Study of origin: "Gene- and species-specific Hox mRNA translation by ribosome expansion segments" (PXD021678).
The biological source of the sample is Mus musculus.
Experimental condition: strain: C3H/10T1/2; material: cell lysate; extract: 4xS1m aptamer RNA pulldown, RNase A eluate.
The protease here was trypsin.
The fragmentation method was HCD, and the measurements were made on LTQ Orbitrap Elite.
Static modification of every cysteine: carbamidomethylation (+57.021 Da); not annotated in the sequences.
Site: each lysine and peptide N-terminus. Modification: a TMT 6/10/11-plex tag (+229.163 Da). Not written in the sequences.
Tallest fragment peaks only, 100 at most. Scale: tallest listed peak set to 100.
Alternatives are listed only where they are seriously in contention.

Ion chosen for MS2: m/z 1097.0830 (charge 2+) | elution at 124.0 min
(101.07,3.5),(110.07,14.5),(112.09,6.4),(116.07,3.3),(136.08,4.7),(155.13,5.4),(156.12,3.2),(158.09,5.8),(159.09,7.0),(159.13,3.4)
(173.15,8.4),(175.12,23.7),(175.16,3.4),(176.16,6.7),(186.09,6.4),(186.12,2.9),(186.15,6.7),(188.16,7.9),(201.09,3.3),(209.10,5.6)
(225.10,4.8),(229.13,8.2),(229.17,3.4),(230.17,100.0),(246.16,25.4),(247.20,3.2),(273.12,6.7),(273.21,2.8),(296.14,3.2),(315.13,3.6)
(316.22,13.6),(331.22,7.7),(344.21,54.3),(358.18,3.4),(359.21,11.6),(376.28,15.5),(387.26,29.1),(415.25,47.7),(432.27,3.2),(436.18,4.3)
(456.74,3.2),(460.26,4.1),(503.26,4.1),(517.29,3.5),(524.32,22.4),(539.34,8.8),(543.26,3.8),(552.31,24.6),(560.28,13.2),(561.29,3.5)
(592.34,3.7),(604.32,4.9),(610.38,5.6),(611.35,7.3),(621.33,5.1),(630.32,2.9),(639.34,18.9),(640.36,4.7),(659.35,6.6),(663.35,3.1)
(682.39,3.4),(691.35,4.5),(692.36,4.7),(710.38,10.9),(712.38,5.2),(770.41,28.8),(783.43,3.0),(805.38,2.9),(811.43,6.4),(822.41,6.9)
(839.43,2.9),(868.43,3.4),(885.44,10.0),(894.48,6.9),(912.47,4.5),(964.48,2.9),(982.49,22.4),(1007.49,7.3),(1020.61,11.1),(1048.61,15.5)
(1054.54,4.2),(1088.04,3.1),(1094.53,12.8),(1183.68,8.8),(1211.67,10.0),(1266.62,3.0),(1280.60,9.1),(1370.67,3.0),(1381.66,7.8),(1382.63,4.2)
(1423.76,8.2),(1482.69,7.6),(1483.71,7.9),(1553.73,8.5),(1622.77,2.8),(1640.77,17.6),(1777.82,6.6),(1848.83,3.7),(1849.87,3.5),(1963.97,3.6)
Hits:
1) ETGSSKYPN[Deamidated]CAYK, 0.99
Mods: deamidation on N9; Monoisotopic mass: 2192.1392 Da; Precursor error: +5.6 ppm; Source protein: Ribonuclease pancreatic (RNASE1, P61823); Position in protein: 112-124; Taxon: Bos taurus; Observed mass: 2192.151 Da
Marked peaks:
cleaved tag	230.17
y4	770.41
y6	982.49
y1	376.28
b6	1048.61
b1	359.21
a6	1020.61
b7	1211.67
y5	885.44
a7	1183.68
y2	539.34
b9	1423.76
a1	331.22
y3	610.38
b9 2+	712.38
b4	604.32
Imm-Y	136.08
b5	691.35
b2	460.26
b3	517.29
a2	432.27
a5	663.35